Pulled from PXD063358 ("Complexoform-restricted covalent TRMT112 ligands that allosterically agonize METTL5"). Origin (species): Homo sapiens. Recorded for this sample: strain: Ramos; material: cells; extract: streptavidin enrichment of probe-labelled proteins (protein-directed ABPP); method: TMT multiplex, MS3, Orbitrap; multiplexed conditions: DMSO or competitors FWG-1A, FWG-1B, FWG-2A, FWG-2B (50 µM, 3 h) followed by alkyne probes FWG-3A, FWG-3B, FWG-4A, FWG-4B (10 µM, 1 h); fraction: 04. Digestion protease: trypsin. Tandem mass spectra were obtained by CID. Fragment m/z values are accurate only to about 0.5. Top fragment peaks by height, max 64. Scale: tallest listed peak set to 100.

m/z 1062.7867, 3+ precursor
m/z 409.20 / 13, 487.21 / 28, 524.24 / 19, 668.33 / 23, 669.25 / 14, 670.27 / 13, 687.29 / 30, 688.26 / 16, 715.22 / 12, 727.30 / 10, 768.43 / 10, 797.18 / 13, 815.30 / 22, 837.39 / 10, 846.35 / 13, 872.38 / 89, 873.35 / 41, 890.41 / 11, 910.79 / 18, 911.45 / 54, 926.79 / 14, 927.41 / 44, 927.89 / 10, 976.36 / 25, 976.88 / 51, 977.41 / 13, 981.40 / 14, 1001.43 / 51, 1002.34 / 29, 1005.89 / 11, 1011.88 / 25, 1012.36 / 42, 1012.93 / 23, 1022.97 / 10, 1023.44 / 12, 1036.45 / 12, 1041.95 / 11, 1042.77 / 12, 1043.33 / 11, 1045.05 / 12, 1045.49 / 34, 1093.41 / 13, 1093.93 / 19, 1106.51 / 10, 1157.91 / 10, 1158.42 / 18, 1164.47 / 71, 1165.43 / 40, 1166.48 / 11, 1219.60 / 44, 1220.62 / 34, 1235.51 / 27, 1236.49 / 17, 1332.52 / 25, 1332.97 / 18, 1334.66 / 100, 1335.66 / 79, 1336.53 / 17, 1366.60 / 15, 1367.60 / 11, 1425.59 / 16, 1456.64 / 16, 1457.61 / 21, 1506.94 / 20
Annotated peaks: 409.20 -> y3 +AYR, 524.24 -> y4 +D, 687.29 -> y5 +Y, 815.30 -> y6 +Q, 872.38 -> y7 +G, 1001.43 -> y8 +E, 1164.47 -> y9 +Y, 1235.51 -> y10 +A, 1366.60 -> y11 +M, 926.79 -> y15^2, 727.30 -> b4, 890.41 -> b5 +Y, 1106.51 -> b7 +SE, 1219.60 -> b8 +L, 1334.66 -> b9 +D, 846.35 -> b12^2 +PEM, 910.79 -> b13^2 +E, 976.88 -> b14^2 +M, 1012.36 -> b15^2 +A, 1093.93 -> b16^2 +Y, 1157.91 -> b17^2 +E, 1332.52 -> b20^2 +GQY, 1506.94 -> b23^2 +DAY, 837.39 -> b12-H2O^2, 688.26 -> y5 iso1, 873.35 -> y7 iso1, 1002.34 -> y8 iso1, 1165.43 -> y9 iso1, 1220.62 -> b8 iso1, 1236.49 -> y10 iso1, 1335.66 -> b9 iso1, 1367.60 -> y11 iso1
Shortlist:
1. [+304.2071]-SGYDYSELDPEMEMAYEGQYDAYR [99%]
Mods: a TMTpro tag on the N-terminus
Calculated monoisotopic mass: 3185.3443 Da
Cleavages seen: 16 of 23
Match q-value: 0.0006
Organism: Homo sapiens
Order taken from the database: S1-D4, S6-E7, P10-M12, A22-Y23